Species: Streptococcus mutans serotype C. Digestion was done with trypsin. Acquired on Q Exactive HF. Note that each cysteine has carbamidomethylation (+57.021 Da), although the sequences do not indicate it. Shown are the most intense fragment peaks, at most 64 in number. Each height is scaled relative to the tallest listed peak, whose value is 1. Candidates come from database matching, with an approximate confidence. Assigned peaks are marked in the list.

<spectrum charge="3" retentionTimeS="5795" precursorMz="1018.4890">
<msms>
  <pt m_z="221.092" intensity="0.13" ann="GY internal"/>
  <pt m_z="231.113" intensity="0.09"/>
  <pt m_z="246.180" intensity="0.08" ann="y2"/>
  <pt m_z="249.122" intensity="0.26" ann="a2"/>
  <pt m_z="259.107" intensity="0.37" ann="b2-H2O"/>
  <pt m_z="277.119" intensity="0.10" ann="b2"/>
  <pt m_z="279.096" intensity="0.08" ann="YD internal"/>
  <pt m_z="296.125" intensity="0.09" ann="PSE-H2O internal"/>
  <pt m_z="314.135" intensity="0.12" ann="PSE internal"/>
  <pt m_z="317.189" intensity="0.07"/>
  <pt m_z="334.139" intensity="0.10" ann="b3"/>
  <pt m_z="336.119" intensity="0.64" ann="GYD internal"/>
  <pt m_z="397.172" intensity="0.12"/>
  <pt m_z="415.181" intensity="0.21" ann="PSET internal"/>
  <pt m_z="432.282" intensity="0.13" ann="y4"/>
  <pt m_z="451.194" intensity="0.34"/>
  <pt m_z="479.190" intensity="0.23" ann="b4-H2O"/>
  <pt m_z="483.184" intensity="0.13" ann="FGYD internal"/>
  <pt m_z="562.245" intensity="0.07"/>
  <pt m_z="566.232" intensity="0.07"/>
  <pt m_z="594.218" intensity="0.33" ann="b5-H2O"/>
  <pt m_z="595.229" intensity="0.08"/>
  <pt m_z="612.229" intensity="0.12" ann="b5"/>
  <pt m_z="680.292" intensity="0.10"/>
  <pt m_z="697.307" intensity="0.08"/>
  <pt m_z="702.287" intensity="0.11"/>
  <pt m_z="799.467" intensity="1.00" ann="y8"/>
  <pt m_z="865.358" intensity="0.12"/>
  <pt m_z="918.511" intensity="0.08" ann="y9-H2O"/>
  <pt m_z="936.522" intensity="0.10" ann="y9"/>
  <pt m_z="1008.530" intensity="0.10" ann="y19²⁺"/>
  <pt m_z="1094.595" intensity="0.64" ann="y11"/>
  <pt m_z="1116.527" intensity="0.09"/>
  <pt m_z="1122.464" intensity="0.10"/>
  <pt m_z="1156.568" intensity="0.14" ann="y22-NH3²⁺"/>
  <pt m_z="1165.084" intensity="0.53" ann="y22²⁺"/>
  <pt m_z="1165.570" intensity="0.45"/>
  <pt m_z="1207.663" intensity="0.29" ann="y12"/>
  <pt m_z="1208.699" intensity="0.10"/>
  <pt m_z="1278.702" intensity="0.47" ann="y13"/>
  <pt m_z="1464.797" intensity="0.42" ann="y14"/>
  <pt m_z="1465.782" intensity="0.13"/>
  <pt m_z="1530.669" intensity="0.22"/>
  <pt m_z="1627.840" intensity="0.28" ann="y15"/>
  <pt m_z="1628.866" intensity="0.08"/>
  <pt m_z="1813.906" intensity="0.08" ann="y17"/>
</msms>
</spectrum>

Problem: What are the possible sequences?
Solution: EFGYDIPSETTGEYWAISAHPNGVSVVK
Chance of being right: 99%

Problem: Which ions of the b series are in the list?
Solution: b2, b3 and b5.